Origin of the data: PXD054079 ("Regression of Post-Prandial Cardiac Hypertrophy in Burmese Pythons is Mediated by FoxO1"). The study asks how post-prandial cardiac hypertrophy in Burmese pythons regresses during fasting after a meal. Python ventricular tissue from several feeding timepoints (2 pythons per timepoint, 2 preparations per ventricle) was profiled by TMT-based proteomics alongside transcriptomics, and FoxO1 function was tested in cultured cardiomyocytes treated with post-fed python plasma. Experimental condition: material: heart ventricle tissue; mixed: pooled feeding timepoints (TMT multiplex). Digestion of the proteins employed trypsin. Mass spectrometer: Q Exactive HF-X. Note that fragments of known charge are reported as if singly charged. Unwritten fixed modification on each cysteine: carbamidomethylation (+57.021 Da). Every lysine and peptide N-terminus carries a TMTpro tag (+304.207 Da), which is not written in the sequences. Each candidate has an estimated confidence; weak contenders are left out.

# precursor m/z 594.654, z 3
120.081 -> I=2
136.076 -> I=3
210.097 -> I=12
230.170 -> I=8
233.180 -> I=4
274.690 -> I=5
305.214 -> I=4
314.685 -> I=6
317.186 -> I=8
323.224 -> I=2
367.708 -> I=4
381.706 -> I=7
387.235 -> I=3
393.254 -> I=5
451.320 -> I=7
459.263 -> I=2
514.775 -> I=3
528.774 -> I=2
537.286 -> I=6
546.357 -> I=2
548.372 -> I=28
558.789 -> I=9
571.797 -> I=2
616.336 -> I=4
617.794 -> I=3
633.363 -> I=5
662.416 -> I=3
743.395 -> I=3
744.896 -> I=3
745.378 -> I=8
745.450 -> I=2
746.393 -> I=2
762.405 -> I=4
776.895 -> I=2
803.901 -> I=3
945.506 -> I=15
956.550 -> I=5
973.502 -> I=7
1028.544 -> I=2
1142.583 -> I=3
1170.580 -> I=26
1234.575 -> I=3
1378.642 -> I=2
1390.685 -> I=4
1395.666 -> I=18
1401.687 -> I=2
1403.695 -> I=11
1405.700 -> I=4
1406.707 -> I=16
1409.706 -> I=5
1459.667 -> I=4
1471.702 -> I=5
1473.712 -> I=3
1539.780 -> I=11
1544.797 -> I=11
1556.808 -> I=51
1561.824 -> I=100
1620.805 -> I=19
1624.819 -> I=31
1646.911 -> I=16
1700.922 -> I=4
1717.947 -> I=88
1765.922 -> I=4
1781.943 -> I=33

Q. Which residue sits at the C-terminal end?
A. K = lysine.

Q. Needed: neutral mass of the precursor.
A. Result 1780.940 Da; calc: (m/z − 1.00728) × 3.

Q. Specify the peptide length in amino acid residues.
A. The peptide is 10 residues long.

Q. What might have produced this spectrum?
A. GRDEPNM[Oxidation]NPK, confident, 99%

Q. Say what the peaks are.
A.
451.32,y1+
548.37,y2+
274.69,y2++
662.42,y3+
633.36,b3+
317.19,b3++
762.41,b4+
381.71,b4++
973.50,b6+
1234.58,b8+
617.79,b8++
745.45,y4-CH4SO+
956.55,y6-CH4SO+
1403.70,y9-NH3+
616.34,b3-NH3+
745.38,b4-NH3+
1170.58,b8-CH4SO+
945.51,a6+
1781.94,precursor+
305.21,tag ion